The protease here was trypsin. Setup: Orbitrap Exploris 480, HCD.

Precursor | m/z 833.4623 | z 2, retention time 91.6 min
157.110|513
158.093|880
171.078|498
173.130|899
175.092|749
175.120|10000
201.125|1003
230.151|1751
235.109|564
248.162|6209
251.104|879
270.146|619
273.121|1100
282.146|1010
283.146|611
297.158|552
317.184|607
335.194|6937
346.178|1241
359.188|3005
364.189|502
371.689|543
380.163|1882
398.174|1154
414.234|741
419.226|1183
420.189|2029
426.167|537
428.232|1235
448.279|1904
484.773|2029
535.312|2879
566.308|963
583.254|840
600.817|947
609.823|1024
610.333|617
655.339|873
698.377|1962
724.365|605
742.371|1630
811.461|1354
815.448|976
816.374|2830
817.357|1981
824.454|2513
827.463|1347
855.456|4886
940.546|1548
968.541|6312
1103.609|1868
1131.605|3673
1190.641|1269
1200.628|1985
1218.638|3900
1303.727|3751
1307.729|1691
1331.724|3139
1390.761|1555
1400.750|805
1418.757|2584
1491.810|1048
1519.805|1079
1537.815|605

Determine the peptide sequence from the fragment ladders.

The uncharged mass of the precursor at m/z 833.4623 (2+) is 1664.910 Da.

y ladder from the C-terminus, baseline water + proton = 19.018:
y2 248.162: +229.144 = a gap, perhaps K + T
y3 335.194: +87.032 = S
y4 448.279: +113.085 = L/I
y5 535.312: +87.033 = S
y6 698.377: +163.065 = Y
y7 811.461: +113.084 = L/I
y 1307.729: +496.268 = an unassigned stretch
Subtracting the last y ion from MH+: 358.19 = an unassigned stretch

b series | from N-terminus | start H+ (1.007):
b 359.188: +358.181 = an unassigned stretch
b 655.339: +296.151 = an unassigned stretch
b 742.371: +87.032 = S
b 855.456: +113.085 = L/I
b 968.541: +113.085 = L/I
b 1131.605: +163.064 = Y
b 1218.638: +87.033 = S
b 1331.724: +113.086 = L/I
b 1418.757: +87.033 = S
b 1519.805: +101.048 = T
The last b ion falls 128.10 short of MH+ minus water, which corresponds to K

That gives [358.181 Da][296.151 Da]SLLYSLSTK; these steps do not settle the rest. L = Leu or Ile.

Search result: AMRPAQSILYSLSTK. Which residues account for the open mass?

Gap 358.181 -> AMR (358.179)
Gap 296.151 -> PAQ (296.148)
Calculated mass 1664.892 Da; observed 1664.910 Da.

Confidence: firm
Annotation: 173.130: internal-SI-CO, 175.092: a2, 201.125: internal-SI, 230.151: y2-H2O, 248.162: y2, 251.104: internal-YS, 297.158: internal-PAQ, 317.184: y3-H2O, 335.194: y3, 346.178: internal-LYS-H2O, 359.188: b3, 364.189: internal-LYS, 371.689: b7^2, 419.226: b8-H2O^2, 428.232: b8^2, 448.279: y4, 484.773: b9^2, 535.312: y5, 566.308: b10^2, 600.817: b11-H2O^2, 609.823: b11^2, 655.339: b6, 698.377: y6, 724.365: b7-H2O, 742.371: b7, 811.461: y7, 824.454: precursor-H2O^2, 827.463: a8, 855.456: b8, 940.546: a9, 968.541: b9, 1103.609: a10, 1131.605: b10, 1190.641: a11, 1200.628: b11-H2O, 1218.638: b11, 1303.727: a12, 1307.729: y12, 1331.724: b12, 1390.761: a13, 1400.750: b13-H2O, 1418.757: b13, 1491.810: a14, 1519.805: b14